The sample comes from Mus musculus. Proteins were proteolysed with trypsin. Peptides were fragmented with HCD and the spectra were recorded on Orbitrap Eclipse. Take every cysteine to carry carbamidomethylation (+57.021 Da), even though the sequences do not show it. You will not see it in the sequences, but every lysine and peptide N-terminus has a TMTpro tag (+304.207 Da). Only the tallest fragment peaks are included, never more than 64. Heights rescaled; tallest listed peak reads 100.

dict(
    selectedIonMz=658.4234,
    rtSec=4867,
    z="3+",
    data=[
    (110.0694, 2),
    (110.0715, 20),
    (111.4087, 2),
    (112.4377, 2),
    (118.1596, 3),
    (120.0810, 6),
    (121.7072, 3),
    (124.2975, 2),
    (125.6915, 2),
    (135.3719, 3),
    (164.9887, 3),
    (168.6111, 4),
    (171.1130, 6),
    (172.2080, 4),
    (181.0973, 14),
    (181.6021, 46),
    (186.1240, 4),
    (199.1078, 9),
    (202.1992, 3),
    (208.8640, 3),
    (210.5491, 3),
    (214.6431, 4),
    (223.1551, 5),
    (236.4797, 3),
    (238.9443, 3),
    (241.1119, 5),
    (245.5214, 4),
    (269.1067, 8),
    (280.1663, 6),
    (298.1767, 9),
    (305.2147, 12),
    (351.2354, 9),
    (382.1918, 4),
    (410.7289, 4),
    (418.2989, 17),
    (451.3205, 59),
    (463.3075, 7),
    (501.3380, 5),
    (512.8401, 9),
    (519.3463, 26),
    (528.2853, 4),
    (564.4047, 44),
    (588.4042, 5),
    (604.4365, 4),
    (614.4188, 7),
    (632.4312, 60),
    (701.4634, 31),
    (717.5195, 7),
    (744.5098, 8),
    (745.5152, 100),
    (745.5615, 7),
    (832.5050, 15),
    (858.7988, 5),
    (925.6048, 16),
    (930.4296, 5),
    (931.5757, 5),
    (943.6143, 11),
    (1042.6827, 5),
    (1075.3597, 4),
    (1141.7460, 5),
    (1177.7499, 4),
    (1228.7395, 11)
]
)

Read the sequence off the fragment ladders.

Precursor: m/z 658.4234; charge: 3+; neutral mass: 1972.248 Da.

From the C-terminus, the y series, with water plus one proton (19.018) as its origin:
y1 451.3205: +432.3027 = K(+304.21)
y2 564.4047: +113.0842 = L/I
y3 701.4634: +137.0587 = H
y4 832.5050: +131.0416 = M
y5 931.5757: +99.0707 = V
y(n) 1228.7395: +297.1638 = a gap, left open
End of the y ladder to MH+: 744.52 = a gap, left open

The b series is read from the N-terminus and starts from a proton (1.007):
b1 418.2989: +417.2916 = L/I with the terminal +304.21
b2 519.3463: +101.0474 = T
b3 632.4312: +113.0849 = L/I
b4 745.5152: +113.0840 = L/I
b6 943.6143: +198.0991 = a gap that fits P + T (order open)
b7 1042.6827: +99.0684 = V
b8 1141.7460: +99.0633 = V

From these steps alone: LTLL[gap 198.0991]VVMHLK. Read L as L or I.

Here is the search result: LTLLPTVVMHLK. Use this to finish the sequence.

198.0991 = PT (calculated 198.100)
Peptide mass: 1972.240 Da (calculated).

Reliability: near certain, 99%
What each peak is: 745.5152 [b4]; 632.4312 [b3]; 451.3205 [y1]; 564.4047 [y2]; 701.4634 [y3]; 519.3463 [b2]; 110.0715 [immonium H]; 418.2989 [b1]; 925.6048 [b6-H2O]; 832.5050 [y4]; 181.0973 [internal PT-H2O]; 305.2147 [cleaved tag]; 943.6143 [b6]; 1228.7395 [y8]; 199.1078 [internal PT]; 351.2354 [y3++]; 298.1767 [internal PTV]; 269.1067 [internal MH]; 614.4188 [b3-H2O]; 717.5195 [a4]; 171.1130 [internal PT-CO]; 280.1663 [internal PTV-H2O]; 931.5757 [y5]; 501.3380 [b2-H2O]; 1042.6827 [b7]; 1141.7460 [b8]; 241.1119 [internal MH-CO]; 604.4365 [a3]; 528.2853 [internal PTVVM]; 382.1918 [internal MHL]